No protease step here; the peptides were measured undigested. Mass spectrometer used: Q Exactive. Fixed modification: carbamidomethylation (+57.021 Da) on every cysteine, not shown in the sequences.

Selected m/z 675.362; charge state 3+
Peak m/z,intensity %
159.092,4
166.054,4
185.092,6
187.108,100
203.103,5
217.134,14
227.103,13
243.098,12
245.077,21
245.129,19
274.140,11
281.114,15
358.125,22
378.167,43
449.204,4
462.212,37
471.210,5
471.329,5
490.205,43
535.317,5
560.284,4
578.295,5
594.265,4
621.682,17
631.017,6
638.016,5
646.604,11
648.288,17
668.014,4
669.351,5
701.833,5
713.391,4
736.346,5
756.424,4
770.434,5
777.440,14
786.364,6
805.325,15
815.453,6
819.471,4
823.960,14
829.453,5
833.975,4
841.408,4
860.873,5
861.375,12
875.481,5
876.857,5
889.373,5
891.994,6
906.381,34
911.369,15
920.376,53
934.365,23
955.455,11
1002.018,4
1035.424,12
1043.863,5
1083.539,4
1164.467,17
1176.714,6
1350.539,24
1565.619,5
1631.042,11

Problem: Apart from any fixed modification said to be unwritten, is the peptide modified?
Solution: Yes (acetylation on the N-terminus).

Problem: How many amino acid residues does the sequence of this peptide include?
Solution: The peptide is 17 residues long.

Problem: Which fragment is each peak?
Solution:
* 243.098 = b2
* 281.114 = y2
* 358.125 = b3
* 378.167 = y3
* 449.204 = y4
* 471.210 = b4
* 471.329 = internal IKTK
* 535.317 = b9(2+)
* 713.391 = y12(2+)
* 777.440 = y13(2+)
* 815.453 = b14-17(2+)
* 823.960 = b14(2+)
* 833.975 = y14(2+)
* 841.408 = y7
* 955.455 = y8
* 1083.539 = y9

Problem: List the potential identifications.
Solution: (ac)-AEDIKTKIKNYKTAPFD
Estimated probability: 99%